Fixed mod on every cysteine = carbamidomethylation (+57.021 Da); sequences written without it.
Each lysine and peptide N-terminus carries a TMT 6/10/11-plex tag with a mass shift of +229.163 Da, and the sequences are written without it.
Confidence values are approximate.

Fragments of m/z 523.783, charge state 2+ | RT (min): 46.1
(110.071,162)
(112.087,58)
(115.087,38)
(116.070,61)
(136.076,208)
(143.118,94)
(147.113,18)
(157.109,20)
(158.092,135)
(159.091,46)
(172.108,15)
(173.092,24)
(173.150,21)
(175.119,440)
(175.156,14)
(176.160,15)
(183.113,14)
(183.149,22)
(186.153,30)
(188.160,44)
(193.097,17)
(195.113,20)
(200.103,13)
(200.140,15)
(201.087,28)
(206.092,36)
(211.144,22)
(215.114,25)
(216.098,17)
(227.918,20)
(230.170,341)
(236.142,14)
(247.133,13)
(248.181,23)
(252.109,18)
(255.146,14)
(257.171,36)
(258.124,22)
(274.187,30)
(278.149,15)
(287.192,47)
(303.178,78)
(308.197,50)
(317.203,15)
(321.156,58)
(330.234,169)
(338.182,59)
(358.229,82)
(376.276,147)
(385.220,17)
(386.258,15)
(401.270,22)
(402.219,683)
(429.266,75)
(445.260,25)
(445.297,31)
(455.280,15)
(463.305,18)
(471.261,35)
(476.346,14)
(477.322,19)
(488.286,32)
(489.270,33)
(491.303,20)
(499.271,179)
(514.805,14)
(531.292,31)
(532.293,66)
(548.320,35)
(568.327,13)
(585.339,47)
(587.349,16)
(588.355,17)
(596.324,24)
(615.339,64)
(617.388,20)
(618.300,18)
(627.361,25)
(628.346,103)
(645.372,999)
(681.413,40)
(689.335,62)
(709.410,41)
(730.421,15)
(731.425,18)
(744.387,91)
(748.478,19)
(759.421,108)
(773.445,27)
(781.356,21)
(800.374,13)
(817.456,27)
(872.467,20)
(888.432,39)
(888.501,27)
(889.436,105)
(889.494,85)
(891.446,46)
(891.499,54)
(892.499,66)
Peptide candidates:
#1 QAWEAGR, fairly confident, 95%
Modifications: only the fixed ones
Chemical formula: C43[13C]4H72N13[15N]O13
Monoisotopic mass: 1045.5508 Da
Matched intensity: 26%
Bonds covered: 4 of 6
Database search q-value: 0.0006
From protein: Centrosomal protein of 131 kDa (CEP131, Q9UPN4)
Location: 867-873
Stretches of unproven order: W3-E4, A5-G6
Assignments: 175.119 y1; 303.178 y3; 618.300 y5; 689.335 y6; 358.229 b1; 429.266 b2; 744.387 b4; 157.109 y1-H2O; 158.092 y1-NH3; 215.114 y2-NH3; 330.234 a1; 401.270 a2; 587.349 a3; 112.087 imm R-NH3; 159.091 imm W; 230.170 intact tag

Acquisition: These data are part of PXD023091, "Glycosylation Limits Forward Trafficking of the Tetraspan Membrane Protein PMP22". The sample was taken from Homo sapiens. Recorded for this sample: strain: HEK293; material: cell lysate; treatment: anti-myc co-immunoprecipitation (PMP22 bait); extract: anti-myc immunoprecipitate; method: TMT 6-plex, MudPIT LC-MS/MS. Protease used: trypsin. Acquired with HCD fragmentation.